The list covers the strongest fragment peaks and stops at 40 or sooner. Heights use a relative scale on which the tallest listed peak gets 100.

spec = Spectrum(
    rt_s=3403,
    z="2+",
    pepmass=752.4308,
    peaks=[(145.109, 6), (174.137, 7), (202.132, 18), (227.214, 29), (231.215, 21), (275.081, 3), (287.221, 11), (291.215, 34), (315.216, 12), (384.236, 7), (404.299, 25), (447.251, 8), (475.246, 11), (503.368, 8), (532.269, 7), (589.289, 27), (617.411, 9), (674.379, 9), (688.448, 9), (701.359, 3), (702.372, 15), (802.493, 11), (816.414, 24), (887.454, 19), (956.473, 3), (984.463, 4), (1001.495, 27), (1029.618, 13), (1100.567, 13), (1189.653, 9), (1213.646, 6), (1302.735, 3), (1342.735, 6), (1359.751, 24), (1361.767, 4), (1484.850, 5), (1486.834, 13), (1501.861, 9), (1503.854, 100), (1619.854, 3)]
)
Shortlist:
#1 [iTRAQ4plex]-GLC[Carbamidomethyl]GGLNANVLK[iTRAQ4plex]: 99%
Formula: C59[13C]6H114N18[15N]2O18S
Precursor error: -0.8 ppm
Taxon: Neisseria gonorrhoeae
Observed mass: 1502.847 Da
Fragment annotation:
whole tag 145.109
a1 174.137
b1 202.132
internal C[Carbamidomethyl]GG 275.081
a2 287.221
y1 291.215
b2 315.216
y2 404.299
a3 447.251
b3 475.246
y3 503.368
b4 532.269
b5 589.289
y4 617.411
a6 674.379
y5 688.448
b6 702.372
y6 802.493
b7 816.414
b8 887.454
b9-NH3 984.463
b9 1001.495
y9 1029.618
b10 1100.567
y10 1189.653
b11 1213.646
y11 1302.735
parent 1503.854

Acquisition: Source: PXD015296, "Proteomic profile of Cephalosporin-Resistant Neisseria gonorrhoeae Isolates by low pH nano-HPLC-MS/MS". Sampled organism(s): Neisseria gonorrhoeae. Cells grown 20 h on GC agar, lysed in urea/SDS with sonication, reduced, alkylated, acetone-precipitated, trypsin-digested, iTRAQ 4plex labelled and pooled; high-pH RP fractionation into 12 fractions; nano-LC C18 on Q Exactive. Conditions of this sample: material: cells; medium: GC agar; time: 20 h growth; extract: whole-cell lysate, tryptic peptides; itraq channels: reference strain ATCC 49226 (114) and three cephalosporin-resistant clinical isolates (115, 116, 117). Protease used: trypsin. Data acquired on Q Exactive.